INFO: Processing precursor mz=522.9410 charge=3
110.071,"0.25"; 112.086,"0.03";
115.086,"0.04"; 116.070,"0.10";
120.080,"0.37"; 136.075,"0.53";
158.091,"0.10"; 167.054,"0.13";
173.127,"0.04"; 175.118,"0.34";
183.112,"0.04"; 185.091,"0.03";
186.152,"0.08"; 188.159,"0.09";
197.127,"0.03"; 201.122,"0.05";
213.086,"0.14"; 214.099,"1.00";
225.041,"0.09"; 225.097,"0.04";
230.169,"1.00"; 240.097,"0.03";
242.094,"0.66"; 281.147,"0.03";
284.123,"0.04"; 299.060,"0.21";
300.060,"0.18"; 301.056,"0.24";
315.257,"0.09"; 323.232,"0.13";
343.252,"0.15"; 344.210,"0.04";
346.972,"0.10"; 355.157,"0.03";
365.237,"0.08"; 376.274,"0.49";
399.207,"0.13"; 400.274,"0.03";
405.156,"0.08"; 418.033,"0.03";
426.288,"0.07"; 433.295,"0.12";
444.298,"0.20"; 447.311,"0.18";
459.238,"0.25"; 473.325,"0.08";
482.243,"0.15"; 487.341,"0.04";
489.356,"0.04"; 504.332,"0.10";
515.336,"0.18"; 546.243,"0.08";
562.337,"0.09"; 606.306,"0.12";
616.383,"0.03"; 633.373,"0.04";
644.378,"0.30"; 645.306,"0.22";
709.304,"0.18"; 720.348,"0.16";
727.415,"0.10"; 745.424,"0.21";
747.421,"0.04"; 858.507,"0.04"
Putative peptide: [TMT6plex]-ITAETLYM[Oxidation]SHR (near certain)
Monoisotopic mass: 1565.8075 Da; Precursor error: -4.0 ppm; Cleavages seen: 9 of 10; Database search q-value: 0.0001; Neutral mass: 1565.801 Da; Residues whose order the peaks leave open: S9-H10
Peak annotations:
110.07,immonium H
112.09,immonium R-NH3
136.08,immonium Y
158.09,y1-NH3
175.12,y1
230.17,intact tag
315.26,a1
343.25,b1
355.16,y5^2+
399.21,y3
426.29,b2-H2O
444.30,b2
482.24,y4-CH4SO
487.34,a3
515.34,b3
546.24,y4
616.38,a4
644.38,b4
645.31,y5-CH4SO
709.30,y5
727.42,b5-H2O
745.42,b5
858.51,b6

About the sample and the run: The study covers Mus musculus and Rattus norvegicus. The enzyme used for digestion was trypsin. Measurements were performed with Q Exactive HF as the instrument.